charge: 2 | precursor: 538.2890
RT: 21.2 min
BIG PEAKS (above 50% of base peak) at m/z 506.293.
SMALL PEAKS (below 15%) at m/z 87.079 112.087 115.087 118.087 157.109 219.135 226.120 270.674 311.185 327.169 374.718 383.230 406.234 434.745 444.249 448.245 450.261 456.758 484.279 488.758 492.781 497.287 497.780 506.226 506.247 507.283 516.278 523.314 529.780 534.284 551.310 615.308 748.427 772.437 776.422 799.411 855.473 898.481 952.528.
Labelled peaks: 112.09 = imm. R-17; 118.09 = y1; 219.14 = y2; 311.19 = b3-64; 444.25 = y4; 529.78 = parent-17^2; 615.31 = b5-17; 772.44 = y7; 855.47 = y8-64
Top candidate: RM[Oxidation]ARTPQTV
Reliability: 90%
Could also be: none
Modified residues: oxidation on M2 | Chemical formula: C43H78N16O14S | Monoisotopic mass: 1074.5604 Da | Precursor mass error: +2.8 ppm | Backbone bonds with an ion: 4 of 8

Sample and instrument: The biological source of the sample is Homo sapiens. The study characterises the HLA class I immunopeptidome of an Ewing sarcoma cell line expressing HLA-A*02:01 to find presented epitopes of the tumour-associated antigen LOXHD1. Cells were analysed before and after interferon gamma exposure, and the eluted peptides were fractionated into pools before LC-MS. Sample details: run type: fraction series; strain: SK-N-MC expressing HLA-A*02:01; material: cells; health: Ewing sarcoma; treatment: interferon gamma; dose: 100 IU/mL; time: 24 h; extract: HLA class I peptides (bb7.2 immunoprecipitation); fraction: 10. Digestion: none; peptides measured without protease treatment. Instrument = Orbitrap Fusion; fragmentation = HCD.